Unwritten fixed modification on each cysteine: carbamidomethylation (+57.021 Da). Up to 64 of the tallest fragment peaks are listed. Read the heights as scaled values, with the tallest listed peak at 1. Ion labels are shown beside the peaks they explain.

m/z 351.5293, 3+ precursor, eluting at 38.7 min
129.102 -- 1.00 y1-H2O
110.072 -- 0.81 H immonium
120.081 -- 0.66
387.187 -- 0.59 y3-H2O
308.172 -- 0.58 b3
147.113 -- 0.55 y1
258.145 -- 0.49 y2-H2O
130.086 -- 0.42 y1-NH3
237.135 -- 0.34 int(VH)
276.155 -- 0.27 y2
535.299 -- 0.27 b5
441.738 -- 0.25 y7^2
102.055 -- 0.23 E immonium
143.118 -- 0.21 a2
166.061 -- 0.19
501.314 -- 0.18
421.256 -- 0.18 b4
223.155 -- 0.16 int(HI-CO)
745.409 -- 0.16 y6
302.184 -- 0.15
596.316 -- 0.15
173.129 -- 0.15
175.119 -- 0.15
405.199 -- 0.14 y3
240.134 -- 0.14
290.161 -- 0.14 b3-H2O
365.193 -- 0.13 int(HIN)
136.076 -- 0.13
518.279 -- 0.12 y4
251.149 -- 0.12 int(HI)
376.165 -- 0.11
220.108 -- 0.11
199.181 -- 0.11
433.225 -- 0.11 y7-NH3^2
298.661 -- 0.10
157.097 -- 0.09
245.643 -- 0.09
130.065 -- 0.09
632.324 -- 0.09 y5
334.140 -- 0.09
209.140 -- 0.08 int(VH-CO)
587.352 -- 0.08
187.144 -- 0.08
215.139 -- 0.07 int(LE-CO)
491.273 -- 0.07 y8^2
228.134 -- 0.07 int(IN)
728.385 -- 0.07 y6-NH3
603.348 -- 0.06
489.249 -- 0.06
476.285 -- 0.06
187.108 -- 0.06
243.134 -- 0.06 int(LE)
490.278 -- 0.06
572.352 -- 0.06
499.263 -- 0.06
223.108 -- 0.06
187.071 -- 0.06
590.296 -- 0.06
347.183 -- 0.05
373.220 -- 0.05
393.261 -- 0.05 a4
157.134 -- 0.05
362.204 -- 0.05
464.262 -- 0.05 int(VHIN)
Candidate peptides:
1. AVHINLEEK, 99%
Molecular formula: C46H77N13O15 | Precursor mass error: -0.1 ppm | Explained intensity: 68% | From protein: Pleckstrin homology domain-containing family N member 1 (PLEKHN1, Q494U1) | Location: 270-278 | Measured neutral mass: 1051.566 Da

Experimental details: The material is from Homo sapiens. Sample details: material: saliva; clinical group: healthy; fraction: 8. Peptides were produced with trypsin as the protease. MS2 fragmentation method: HCD.